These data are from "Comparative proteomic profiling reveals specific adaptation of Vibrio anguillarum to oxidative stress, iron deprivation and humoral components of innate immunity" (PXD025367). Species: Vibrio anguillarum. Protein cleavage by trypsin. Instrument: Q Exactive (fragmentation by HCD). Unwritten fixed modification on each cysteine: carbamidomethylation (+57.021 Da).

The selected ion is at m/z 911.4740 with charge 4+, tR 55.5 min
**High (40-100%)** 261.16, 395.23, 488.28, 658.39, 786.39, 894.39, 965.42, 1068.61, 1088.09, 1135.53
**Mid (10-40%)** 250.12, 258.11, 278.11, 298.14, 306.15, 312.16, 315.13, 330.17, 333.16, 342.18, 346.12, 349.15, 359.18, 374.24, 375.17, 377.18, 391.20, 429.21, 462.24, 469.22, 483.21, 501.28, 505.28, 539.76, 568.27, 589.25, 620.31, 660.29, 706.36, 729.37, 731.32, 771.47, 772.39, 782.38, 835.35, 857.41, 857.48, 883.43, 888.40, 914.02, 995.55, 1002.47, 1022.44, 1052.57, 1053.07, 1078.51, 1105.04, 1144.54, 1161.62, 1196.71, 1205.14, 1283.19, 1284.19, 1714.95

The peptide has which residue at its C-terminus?
Lysine (K).

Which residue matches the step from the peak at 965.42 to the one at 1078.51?
The match is leucine or isoleucine (L/I): gap 113.09, residue mass 113.08.

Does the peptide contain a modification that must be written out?
No.

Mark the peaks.
250.12 is int(NY-28), 261.16 is y2, 278.11 is int(NY), 298.14 is int(PAE), 306.15 is int(AAY), 312.16 is int(SIE-18), 330.17 is int(SIE), 333.16 is int(FAN), 342.18 is int(NLN), 346.12 is b3, 349.15 is int(ANY), 374.24 is y3, 377.18 is int(AAYA), 391.20 is int(NYL), 462.24 is int(ANYL), 483.21 is b9^2, 488.28 is y4, 539.76 is b10^2, 568.27 is b11^2, 589.25 is b5, 658.39 is y6, 660.29 is b6, 731.32 is b7, 771.47 is y7, 857.48 is y16^2, 894.39 is b8, 914.02 is y17^2, 965.42 is b9, 995.55 is y18^2, 1052.57 is y19^2, 1053.07 is y19^2+i, 1068.61 is y10, 1078.51 is b10, 1088.09 is y20^2, 1135.53 is b11, 1161.62 is y21^2, 1196.71 is y11, 1205.14 is y22^2, 1283.19 is y24^2

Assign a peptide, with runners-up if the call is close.
TEDDKAAYAIGVSFANYLSTSIEKPAEIGINLNK
Confidence: confident
Competing matches: none close